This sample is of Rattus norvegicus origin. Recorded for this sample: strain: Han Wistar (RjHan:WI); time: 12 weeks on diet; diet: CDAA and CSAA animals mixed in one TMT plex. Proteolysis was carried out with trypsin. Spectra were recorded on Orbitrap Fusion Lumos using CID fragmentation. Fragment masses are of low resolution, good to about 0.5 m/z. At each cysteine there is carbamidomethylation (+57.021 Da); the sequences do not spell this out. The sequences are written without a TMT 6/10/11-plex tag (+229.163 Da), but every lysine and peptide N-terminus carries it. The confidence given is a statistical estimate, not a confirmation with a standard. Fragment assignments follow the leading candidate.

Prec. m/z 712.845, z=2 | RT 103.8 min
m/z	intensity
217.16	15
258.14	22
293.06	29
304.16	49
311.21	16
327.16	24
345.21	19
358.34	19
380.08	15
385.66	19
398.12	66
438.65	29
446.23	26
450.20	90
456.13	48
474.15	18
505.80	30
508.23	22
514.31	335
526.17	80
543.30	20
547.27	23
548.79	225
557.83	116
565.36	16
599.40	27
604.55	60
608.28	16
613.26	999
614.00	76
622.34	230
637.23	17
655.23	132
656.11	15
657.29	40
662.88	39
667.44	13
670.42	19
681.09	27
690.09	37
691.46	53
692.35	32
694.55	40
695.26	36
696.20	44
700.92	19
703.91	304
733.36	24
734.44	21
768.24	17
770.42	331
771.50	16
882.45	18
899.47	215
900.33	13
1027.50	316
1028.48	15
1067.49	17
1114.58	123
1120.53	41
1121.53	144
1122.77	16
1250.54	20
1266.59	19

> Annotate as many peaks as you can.
y2-H2O: 293.06
y3: 398.12
y4-H2O: 508.23
y4: 526.17
b3: 543.30
y5: 655.23
y5+i: 656.11
b4: 657.29
precursor-H2O²⁺: 703.91
b5: 770.42
b5+i: 771.50
b6: 899.47
b6+i: 900.33
b7: 1027.50
b7+i: 1028.48
b8: 1114.58

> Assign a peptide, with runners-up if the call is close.
QANNIEQSEY
Certainty: near certain, 99%
Could also be: none